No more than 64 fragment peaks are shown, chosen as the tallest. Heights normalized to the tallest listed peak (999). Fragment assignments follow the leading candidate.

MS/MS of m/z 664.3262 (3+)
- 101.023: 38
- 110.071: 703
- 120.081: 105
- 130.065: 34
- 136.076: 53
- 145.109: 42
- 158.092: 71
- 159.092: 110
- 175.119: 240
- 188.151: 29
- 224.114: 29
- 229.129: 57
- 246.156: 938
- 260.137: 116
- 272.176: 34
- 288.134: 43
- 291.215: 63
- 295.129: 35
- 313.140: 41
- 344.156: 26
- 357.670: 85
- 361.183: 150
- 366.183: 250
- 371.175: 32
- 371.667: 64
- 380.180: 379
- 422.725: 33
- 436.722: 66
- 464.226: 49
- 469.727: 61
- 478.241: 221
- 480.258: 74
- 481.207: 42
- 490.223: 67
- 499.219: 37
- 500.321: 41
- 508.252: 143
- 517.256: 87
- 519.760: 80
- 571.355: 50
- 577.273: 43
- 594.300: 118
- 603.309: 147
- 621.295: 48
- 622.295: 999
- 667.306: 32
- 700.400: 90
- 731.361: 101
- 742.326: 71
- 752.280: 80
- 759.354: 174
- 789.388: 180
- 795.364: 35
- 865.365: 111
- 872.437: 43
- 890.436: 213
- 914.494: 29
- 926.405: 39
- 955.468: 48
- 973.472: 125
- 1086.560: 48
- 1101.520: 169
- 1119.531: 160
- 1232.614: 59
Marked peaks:
- b4, 622.295
- imm(H), 110.071
- b5++, 380.180
- y6++, 366.183
- b7-H2O++, 478.241
- b5, 759.354
- y9-H2O, 1101.520
- y9, 1119.531
- b2, 361.183
- b3, 508.252
- a4, 594.300
- b1, 260.137
- imm(W), 159.092
- imm(F), 120.081
- y6, 731.361
- y6-NH3++, 357.670
- a3, 480.258
- b5-NH3, 742.326
- b6++, 436.722
- b5-NH3++, 371.667
- y10, 1232.614
- b7-H2O, 955.468
- b6, 872.437
- internal-TW, 288.134
- intact tag, 145.109
- b5-H2O++, 371.175
Matches:
* [+144.1021]-DTFNHLTTWLEDARQ - 0.99
Mods: an iTRAQ 4-plex tag on the N-terminus | Molecular formula: C85[13C]3H131N24[15N]O28 | Precursor mass error: -5.0 ppm | Share of listed intensity explained: 57% | Bond coverage: 7 of 14 | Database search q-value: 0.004 | Stretches of unproven order: T7-W9, L10-Q15

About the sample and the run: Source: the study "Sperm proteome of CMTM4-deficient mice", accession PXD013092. The sample is from Mus musculus. The sample: material: sperm; itraq mix: Cmtm4 knockout and wild type. Digestion protease: trypsin. The mass spectrometer was Q Exactive.